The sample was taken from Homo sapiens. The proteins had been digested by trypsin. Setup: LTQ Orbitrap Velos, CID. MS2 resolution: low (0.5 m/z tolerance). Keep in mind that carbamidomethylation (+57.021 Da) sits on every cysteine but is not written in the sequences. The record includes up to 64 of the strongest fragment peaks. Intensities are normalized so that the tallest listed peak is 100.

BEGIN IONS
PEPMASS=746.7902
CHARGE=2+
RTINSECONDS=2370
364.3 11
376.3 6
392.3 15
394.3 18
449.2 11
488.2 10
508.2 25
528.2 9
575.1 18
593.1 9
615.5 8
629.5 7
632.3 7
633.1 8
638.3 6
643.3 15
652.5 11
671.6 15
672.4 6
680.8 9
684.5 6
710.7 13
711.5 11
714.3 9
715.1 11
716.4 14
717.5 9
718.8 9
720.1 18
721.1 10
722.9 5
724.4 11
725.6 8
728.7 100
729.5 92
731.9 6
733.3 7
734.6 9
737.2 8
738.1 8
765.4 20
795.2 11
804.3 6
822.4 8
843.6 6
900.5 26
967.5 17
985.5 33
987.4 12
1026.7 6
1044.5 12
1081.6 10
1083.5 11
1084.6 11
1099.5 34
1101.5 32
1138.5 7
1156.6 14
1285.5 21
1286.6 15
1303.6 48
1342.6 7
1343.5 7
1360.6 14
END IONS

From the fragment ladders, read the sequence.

Given a precursor m/z of 746.7902 and a charge of 2+, the neutral mass equals 1491.566 Da.

For the y series, read from the C-terminus and start from water plus a proton (19.018):
y? 394.3: +375.3 = a gap (residues unknown)
y? 508.2: +113.9 = N
y? 843.6: +335.4 = a gap (residues unknown)
y? 900.5: +56.9 = G
y? 987.4: +86.9 = S
y? 1044.5: +57.1 = G
y? 1101.5: +57.0 = G
End of the y ladder to MH+: 391.1 = a gap (residues unknown)

b ions read from the N-terminal end; the starting point is a proton (1.007):
b? 392.3: +391.3 = a gap (residues unknown)
b? 449.2: +56.9 = G
b? 765.4: +316.2 = a gap, perhaps C(+57.02) + R
b? 822.4: +57.0 = G
b? 985.5: +163.1 = Y
b? 1099.5: +114.0 = N
b? 1156.6: +57.1 = G
b? 1303.6: +147.0 = F
b? 1360.6: +57.0 = G
From the end of the b ladder to the whole peptide (MH+, less water): 114.0 = N

From b 765.4, y 843.6 and the neutral mass: 115.4 = D

Reading, N- to C-terminus: [391.3 Da]GGSGDGYNGFGN (unresolved stretches are given as masses).

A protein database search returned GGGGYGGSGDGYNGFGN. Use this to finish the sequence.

The gap of 391.3 is GGGGY, calculated 391.149.
Total: 1491.565 Da calculated, 1491.566 Da from the precursor.

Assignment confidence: 99%
Fragment matches: 364.3 is a5, 376.3 is y4-H2O, 392.3 is b5, 394.3 is y4, 449.2 is b6, 488.2 is b7-H2O, 508.2 is y5, 632.3 is b9-H2O, 738.1 is prec-H2O++, 765.4 is b10, 804.3 is b11-H2O, 822.4 is b11, 843.6 is y8, 900.5 is y9, 967.5 is b12-H2O, 985.5 is b12, 987.4 is y10, 1044.5 is y11, 1081.6 is b13-H2O, 1083.5 is y12-H2O, 1099.5 is b13, 1101.5 is y12, 1138.5 is b14-H2O, 1156.6 is b14, 1303.6 is b15, 1342.6 is b16-H2O, 1343.5 is b16-NH3, 1360.6 is b16